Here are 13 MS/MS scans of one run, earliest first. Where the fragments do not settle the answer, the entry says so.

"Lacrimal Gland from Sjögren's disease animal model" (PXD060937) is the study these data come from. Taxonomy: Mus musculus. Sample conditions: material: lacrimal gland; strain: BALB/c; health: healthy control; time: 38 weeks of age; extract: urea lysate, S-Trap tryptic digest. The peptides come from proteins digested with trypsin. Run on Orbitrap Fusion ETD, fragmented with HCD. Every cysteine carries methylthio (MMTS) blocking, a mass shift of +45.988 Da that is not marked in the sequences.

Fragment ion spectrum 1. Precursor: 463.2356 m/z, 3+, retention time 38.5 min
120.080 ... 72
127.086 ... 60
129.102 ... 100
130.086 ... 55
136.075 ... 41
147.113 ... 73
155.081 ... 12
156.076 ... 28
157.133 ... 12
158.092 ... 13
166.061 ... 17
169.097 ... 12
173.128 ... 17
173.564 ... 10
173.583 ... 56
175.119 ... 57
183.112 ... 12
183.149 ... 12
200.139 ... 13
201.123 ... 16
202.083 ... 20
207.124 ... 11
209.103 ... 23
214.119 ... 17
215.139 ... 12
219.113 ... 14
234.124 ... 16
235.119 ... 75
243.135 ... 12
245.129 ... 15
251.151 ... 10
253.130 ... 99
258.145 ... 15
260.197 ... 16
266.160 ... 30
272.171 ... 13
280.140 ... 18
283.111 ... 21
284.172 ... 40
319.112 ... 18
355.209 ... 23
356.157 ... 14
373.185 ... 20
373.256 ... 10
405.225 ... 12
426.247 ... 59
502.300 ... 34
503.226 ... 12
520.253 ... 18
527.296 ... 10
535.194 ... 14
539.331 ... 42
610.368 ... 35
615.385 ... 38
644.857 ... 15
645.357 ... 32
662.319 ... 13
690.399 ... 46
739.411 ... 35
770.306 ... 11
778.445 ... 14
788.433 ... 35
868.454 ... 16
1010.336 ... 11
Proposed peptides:
* (+43.01)-KSNFEEALAAHK (85%)
Calculated monoisotopic mass: 1386.6892 Da
Intensity explained: 38%
Protein's organism: Mus musculus
Fragment matches: 120.080 imm. F | 129.102 y(1)-H2O | 130.086 y(1)-NH3 | 147.113 y(1) | 266.160 y(2)-H2O | 280.140 int(AAH) | 284.172 y(2) | 355.209 y(3) | 356.157 b(3)-NH3 | 373.185 b(3) | 426.247 y(4) | 503.226 b(4)-NH3 | 520.253 b(4) | 539.331 y(5) | 610.368 y(6) | 739.411 y(7) | 868.454 y(8)

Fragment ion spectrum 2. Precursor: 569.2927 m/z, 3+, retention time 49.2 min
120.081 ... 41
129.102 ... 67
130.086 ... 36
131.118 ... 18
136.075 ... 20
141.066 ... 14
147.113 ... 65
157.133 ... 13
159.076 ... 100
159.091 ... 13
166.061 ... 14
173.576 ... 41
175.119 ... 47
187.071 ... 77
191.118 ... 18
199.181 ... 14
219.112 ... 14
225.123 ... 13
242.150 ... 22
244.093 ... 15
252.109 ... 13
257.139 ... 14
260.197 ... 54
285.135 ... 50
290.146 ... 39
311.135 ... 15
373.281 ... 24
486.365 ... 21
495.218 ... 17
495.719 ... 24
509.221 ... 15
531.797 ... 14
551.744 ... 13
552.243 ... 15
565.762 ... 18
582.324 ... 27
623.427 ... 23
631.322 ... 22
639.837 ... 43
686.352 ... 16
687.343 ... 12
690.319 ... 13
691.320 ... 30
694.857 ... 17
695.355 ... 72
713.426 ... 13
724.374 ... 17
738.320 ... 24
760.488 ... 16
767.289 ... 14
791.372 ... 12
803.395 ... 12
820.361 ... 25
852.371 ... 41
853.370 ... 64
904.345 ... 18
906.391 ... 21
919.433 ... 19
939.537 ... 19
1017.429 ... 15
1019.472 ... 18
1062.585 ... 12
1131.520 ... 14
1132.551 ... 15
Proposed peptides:
* DALQDTGMNHHLLLK (99%)
Calculated monoisotopic mass: 1704.8617 Da
Intensity explained: 41%
Protein's organism: Mus musculus
Cleavage: one end was not made by the enzyme
Fragment matches: 129.102 y(1)-H2O | 130.086 y(1)-NH3 | 147.113 y(1) | 159.076 a(2) | 187.071 b(2) | 260.197 y(2) | 373.281 y(3) | 486.365 y(4) | 531.797 y(9)++ | 582.324 y(10)++ | 623.427 y(5) | 631.322 y(11)-NH3++ | 639.837 y(11)++ | 694.857 y(12)-H2O++ | 695.355 y(12)-NH3++ | 760.488 y(6) | 1062.585 y(9)

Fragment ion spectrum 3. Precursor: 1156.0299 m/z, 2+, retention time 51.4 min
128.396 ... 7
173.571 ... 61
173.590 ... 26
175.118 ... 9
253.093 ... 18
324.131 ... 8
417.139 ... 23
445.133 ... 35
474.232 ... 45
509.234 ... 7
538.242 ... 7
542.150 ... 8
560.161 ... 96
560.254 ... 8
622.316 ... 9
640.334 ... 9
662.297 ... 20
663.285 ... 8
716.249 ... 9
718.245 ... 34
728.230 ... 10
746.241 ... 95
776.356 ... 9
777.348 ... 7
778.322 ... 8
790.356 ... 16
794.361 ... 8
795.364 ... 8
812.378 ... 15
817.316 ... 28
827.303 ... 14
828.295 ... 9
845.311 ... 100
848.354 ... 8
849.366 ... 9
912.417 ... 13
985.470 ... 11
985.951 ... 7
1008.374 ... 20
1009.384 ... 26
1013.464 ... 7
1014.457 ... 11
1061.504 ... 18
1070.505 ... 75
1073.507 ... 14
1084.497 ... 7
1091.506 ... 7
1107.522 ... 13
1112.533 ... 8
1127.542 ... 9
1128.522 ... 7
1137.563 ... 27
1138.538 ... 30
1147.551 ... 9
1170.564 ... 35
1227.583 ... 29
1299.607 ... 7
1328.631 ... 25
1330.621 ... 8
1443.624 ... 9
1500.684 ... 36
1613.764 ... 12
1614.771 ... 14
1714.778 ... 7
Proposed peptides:
* GNP(+15.99)GPTGTIGDTGPP(+15.99)GLQGMP(+15.99)GER (70%)
Fragment matches: 175.118 y(1) | 324.131 b(4)-H2O | 474.232 y(4) | 662.297 y(6) | 790.356 y(7) | 794.361 b(9)-NH3 | 795.364 b(9)-NH3 13C | 985.470 y(20)++ | 1061.504 y(22)-H2O++ | 1070.505 y(22)++ | 1073.507 y(10) | 1084.497 b(12) | 1127.542 y(23)++ | 1170.564 y(11) | 1227.583 y(12) | 1328.631 y(13) | 1500.684 y(15) | 1613.764 y(16) | 1614.771 y(16) 13C

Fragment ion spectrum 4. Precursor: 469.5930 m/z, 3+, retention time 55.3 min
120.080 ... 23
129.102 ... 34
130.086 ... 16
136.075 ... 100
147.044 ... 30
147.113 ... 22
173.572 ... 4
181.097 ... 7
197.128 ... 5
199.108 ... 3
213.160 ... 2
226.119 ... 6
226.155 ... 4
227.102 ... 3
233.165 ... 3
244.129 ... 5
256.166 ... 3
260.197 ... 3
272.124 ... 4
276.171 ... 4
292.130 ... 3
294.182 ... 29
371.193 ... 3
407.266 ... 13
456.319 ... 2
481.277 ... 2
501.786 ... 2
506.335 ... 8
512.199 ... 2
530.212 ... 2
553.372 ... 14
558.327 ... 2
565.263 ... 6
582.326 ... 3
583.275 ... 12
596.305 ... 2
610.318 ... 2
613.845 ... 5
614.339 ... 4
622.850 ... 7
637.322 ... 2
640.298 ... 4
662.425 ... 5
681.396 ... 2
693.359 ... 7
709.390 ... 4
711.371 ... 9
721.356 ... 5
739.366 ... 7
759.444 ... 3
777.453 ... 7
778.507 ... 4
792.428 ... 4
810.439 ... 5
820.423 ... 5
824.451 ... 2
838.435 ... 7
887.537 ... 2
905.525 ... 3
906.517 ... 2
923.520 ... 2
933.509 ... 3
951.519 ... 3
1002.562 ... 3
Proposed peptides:
* YQLD(-18.01)KDGVVLFK (70%)
* YQLDKD(-18.01)GVVLFK (15%)
Protein's organism: Mus musculus
Fragment matches for the first candidate: 120.080 imm. F | 129.102 y(1)-H2O | 130.086 y(1)-NH3 | 136.075 imm. Y | 147.113 y(1) | 213.160 int(VL) | 226.119 int(D(-18.01)K) | 244.129 int(KD) | 256.166 int(GVV) | 272.124 int(DGV) | 276.171 y(2)-H2O | 292.130 b(2) | 294.182 y(2) | 371.193 int(DGVV) | 407.266 y(3) | 501.786 y(9)++ | 506.335 y(4) | 558.327 y(10)++ | 613.845 y(11)-NH3++ | 662.425 y(6) | 759.444 y(7)-H2O | 777.453 y(7) | 887.537 y(8)-H2O | 1002.562 y(9)

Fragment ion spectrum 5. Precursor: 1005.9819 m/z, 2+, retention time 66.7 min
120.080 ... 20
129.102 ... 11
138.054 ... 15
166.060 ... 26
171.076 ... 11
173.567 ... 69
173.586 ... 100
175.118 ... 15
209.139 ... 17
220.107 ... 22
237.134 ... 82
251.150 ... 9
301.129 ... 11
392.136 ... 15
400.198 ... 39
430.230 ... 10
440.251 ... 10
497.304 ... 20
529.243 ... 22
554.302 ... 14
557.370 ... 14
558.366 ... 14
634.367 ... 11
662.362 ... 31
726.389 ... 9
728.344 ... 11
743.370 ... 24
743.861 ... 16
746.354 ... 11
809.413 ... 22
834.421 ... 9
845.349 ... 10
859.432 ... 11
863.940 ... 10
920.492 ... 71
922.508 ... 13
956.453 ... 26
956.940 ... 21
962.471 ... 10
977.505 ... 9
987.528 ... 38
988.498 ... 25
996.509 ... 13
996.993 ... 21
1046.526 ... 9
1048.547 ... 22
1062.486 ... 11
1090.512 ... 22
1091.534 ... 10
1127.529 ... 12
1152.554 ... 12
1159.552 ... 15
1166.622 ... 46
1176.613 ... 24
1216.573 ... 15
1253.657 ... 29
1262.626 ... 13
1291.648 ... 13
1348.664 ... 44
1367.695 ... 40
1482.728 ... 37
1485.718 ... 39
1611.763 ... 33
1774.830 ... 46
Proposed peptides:
* VHYEN(+0.98)NSPFLTITSMTR (98%)
Calculated monoisotopic mass: 2009.9517 Da
Intensity explained: 34%
Protein's organism: Mus musculus
Fragment matches: 120.080 imm. F | 175.118 y(1) | 209.139 a(2) | 237.134 b(2) | 400.198 b(3) | 529.243 b(4) | 809.413 y(7) | 845.349 b(7) | 922.508 y(8) | 956.453 y(16)++ | 1166.622 y(10) | 1253.657 y(11) | 1367.695 y(12) | 1482.728 y(13) | 1611.763 y(14) | 1774.830 y(15)

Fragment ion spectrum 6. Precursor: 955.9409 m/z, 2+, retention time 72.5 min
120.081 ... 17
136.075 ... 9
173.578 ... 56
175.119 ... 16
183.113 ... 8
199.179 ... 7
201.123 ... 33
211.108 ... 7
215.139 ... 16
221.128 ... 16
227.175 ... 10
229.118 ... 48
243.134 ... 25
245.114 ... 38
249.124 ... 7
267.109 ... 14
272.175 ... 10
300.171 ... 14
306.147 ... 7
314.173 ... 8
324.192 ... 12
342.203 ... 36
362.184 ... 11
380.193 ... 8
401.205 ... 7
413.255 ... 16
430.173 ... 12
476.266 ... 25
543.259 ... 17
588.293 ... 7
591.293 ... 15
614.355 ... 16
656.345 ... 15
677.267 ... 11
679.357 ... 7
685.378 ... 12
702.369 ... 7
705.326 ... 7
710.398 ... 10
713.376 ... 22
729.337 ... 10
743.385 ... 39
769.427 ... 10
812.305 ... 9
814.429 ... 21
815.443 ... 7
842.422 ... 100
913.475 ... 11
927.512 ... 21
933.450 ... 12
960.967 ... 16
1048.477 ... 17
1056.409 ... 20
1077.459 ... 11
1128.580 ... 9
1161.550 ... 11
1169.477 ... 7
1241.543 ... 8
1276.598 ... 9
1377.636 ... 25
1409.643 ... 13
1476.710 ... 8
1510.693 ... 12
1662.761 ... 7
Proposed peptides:
* TFGEVTDLDNEVN(+0.98)GMLR (99%)
Calculated monoisotopic mass: 1909.8728 Da
Intensity explained: 18%
Protein's organism: Mus musculus
Fragment matches: 120.081 imm. F | 175.119 y(1) | 221.128 a(2) | 249.124 b(2) | 306.147 b(3) | 476.266 y(4) | 591.293 y(5) | 933.450 y(8) | 1048.477 y(9) | 1161.550 y(10) | 1276.598 y(11) | 1377.636 y(12) | 1476.710 y(13) | 1662.761 y(15)

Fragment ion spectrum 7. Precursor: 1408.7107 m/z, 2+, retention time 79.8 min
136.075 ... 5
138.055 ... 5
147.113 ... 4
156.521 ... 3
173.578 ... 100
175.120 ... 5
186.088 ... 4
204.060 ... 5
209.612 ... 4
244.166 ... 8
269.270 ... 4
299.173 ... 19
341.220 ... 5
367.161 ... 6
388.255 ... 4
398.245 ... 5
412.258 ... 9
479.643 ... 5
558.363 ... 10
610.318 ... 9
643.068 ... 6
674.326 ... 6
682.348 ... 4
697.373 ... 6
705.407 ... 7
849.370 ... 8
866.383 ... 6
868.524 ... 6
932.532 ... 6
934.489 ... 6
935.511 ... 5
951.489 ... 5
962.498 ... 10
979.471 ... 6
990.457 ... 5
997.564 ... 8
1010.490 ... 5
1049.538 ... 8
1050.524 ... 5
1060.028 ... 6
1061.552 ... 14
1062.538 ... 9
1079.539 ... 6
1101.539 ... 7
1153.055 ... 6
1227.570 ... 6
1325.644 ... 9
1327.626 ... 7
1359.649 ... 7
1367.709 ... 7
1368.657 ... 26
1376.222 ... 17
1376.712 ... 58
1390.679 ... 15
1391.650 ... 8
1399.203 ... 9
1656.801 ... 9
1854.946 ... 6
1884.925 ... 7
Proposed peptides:
* LGQIVADAGHSFQEMAVEGGIM(+15.99)GIQIK at M+1 (90%)
Calculated monoisotopic mass: 2814.4044 Da
Intensity explained: 35%
Protein's organism: Mus musculus
Fragment matches: 147.113 y(1) | 299.173 b(3) | 341.220 int(QIV) | 388.255 y(3) | 412.258 b(4) | 558.363 y(5) | 705.407 y(6) | 868.524 y(9)-CH4SO | 932.532 y(9) | 962.498 b(10) | 990.457 b(20)-H2O++ | 1049.538 b(11) | 1060.028 y(20)++ | 1061.552 y(10) | 1153.055 y(22)++ | 1376.222 prec-CH4SO++ | 1376.712 prec-CH4SO++ 13C | 1399.203 prec-H2O++

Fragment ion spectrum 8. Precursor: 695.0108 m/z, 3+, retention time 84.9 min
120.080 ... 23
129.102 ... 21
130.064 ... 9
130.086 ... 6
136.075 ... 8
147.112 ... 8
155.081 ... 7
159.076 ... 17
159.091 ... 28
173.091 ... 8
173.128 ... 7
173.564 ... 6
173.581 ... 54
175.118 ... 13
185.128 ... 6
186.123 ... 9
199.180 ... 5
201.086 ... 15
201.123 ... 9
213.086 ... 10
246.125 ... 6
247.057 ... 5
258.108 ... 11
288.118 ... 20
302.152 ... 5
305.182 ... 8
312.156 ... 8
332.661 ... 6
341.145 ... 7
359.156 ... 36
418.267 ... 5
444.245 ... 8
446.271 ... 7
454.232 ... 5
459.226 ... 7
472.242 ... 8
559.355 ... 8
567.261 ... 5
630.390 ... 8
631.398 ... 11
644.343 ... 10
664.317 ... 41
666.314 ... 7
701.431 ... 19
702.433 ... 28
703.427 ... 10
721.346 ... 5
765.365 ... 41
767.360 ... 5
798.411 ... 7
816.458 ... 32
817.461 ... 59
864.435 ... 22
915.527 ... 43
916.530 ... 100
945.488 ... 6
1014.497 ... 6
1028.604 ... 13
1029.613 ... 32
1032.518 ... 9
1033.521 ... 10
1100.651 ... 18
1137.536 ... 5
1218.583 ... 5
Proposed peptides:
* GKFPDVPGFSWVTPCISAK at M+1 (99%)
Calculated monoisotopic mass: 2081.0114 Da
Intensity explained: 32%
Protein's organism: Mus musculus
Fragment matches: 120.080 imm. F | 129.102 y(1)-H2O | 130.086 y(1)-NH3 | 147.112 y(1) | 159.091 imm. W | 186.123 b(2) | 201.123 y(2)-NH3 | 302.152 int(PGF) | 305.182 y(3) | 312.156 int(PDV) | 332.661 y(6)++ | 418.267 y(4) | 459.226 int(FPDV) | 567.261 y(5) | 644.343 b(6) | 664.317 y(6) | 765.365 y(7) | 798.411 b(8) | 864.435 y(8) | 945.488 b(9) | 1014.497 b(10)-H2O | 1032.518 b(10) | 1033.521 b(10) 13C | 1137.536 y(10) | 1218.583 b(11)

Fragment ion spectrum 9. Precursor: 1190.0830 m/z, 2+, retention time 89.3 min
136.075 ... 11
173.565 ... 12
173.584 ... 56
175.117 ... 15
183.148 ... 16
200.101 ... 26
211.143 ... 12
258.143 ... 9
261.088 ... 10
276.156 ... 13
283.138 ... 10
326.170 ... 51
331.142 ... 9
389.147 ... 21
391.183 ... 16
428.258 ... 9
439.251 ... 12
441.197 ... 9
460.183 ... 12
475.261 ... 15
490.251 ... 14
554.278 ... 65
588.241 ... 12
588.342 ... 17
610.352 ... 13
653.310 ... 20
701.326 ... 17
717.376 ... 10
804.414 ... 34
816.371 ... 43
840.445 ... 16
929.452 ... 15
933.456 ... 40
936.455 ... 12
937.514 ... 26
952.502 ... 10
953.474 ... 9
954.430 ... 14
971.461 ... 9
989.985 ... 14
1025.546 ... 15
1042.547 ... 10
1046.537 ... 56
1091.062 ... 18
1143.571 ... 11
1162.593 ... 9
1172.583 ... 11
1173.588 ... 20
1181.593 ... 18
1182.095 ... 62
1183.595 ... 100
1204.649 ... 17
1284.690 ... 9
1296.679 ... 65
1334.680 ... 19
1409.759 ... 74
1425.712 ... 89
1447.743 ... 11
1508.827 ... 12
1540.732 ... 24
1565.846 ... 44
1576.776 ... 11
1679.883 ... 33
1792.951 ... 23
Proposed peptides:
* VN(+0.98)GEPLDLDPGQTLIYYVDEK (95%)
Calculated monoisotopic mass: 2378.1529 Da
Intensity explained: 32%
Fragment matches: 136.075 imm. Y | 258.143 y(2)-H2O | 276.156 y(2) | 283.138 int(PGQ) | 326.170 int(PLD) | 391.183 y(3) | 439.251 int(PLDL) | 441.197 int(DLDP) | 490.251 y(4) | 554.278 int(PLDLD) | 610.352 int(PGQTLI) | 653.310 y(5) | 816.371 y(6) | 929.452 y(7) | 954.430 b(9) | 989.985 y(17)++ | 1042.547 y(8) | 1143.571 y(9) | 1181.593 prec-NH3++ | 1425.712 y(12) | 1540.732 y(13)

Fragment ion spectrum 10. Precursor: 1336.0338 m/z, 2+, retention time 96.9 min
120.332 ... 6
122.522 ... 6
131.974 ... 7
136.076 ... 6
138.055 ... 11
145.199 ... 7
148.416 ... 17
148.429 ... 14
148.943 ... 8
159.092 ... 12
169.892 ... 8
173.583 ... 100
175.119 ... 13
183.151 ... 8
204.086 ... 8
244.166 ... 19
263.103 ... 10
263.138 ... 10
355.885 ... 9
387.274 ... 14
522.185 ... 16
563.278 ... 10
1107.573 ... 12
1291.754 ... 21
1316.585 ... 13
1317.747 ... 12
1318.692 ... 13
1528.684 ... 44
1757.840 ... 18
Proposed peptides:
* DFGWDPCFQPDGYEQTYAEMPK at M+1 (60%)
Fragment matches: 136.076 imm. Y | 159.092 imm. W | 244.166 y(2) | 263.103 b(2) | 522.185 int(PCFQ) | 1316.585 y(11) | 1528.684 y(13)

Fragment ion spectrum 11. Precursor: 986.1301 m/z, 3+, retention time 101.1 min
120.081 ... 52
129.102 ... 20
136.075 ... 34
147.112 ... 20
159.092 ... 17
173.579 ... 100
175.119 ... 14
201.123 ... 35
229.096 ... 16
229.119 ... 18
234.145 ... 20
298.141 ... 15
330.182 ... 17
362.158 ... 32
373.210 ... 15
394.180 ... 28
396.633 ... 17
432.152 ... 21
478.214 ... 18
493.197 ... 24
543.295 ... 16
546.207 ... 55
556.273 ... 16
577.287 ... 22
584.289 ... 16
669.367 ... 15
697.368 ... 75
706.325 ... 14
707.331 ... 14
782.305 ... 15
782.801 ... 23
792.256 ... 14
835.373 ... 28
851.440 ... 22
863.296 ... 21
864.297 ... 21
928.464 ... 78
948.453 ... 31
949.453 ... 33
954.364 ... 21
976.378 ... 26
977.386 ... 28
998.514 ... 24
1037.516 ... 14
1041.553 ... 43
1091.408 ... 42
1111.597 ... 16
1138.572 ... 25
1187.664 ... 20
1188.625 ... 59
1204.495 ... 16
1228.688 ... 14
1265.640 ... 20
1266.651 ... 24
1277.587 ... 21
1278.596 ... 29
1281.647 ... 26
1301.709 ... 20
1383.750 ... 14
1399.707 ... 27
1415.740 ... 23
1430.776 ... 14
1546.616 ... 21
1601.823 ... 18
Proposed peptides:
* HFADLLPGFLQAVNDSCYQNDDSVLK at M+1 (65%)
Fragment matches: 120.081 imm. F | 129.102 y(1)-H2O | 136.075 imm. Y | 147.112 y(1) | 584.289 b(5) | 697.368 b(6) | 851.440 b(8) | 998.514 b(9) | 1111.597 b(10) | 1546.616 y(13)

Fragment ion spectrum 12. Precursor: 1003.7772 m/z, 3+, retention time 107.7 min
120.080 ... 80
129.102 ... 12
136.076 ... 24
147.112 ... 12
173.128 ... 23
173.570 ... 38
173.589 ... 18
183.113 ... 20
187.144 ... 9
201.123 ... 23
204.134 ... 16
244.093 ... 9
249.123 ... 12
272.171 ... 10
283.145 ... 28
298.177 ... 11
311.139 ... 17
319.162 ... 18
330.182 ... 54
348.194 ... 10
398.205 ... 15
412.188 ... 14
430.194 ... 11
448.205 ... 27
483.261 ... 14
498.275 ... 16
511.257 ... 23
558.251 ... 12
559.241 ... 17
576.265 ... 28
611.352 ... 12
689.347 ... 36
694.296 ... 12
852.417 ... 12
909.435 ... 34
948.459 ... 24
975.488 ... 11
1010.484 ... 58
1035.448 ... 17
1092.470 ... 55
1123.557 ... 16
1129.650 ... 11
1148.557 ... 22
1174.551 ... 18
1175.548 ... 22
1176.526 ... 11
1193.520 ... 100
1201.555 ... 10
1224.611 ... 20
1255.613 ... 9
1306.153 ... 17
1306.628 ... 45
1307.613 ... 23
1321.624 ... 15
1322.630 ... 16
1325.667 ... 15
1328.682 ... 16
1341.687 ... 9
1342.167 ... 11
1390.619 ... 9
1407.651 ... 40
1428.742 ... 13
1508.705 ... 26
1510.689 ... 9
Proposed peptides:
* QDIKSDGFSIETCKIMVDMLDEDGSGK at M+2 (50%)
Fragment matches: 120.080 imm. F | 129.102 y(1)-H2O | 147.112 y(1) | 204.134 y(2) | 244.093 b(2) | 330.182 y(4)-H2O | 1321.624 b(12) | 1322.630 b(12) 13C

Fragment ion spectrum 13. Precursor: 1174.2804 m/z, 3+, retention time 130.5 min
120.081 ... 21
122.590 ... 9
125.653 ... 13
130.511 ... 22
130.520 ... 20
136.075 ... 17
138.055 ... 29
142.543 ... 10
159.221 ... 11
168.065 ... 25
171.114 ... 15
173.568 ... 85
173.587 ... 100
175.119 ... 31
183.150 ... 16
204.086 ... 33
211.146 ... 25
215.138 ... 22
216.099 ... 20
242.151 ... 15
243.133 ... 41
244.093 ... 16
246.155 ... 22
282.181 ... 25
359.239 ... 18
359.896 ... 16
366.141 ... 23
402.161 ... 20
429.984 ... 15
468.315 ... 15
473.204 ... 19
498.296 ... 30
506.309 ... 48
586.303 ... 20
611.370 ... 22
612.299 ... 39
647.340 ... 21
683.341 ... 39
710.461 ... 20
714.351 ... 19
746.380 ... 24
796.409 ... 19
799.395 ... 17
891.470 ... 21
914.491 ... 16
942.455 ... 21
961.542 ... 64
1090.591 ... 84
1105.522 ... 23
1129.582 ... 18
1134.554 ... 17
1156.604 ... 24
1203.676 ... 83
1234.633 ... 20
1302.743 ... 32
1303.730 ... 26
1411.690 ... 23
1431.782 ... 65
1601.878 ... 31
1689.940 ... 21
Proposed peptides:
* AAQSLNELDYLSQGIDLSGIEVIENDLLFIAR at M+1 (90%)
Calculated monoisotopic mass: 3518.8144 Da
Intensity explained: 35%
Protein's organism: Mus musculus
Fragment matches: 120.081 imm. F | 136.075 imm. Y | 175.119 y(1) | 246.155 y(2) | 359.239 y(3) | 506.309 y(4) | 714.351 b(7) | 942.455 b(9) | 961.542 y(8) | 1090.591 y(9) | 1105.522 b(10) | 1203.676 y(10) | 1302.743 y(11) | 1431.782 y(12) | 1601.878 y(14)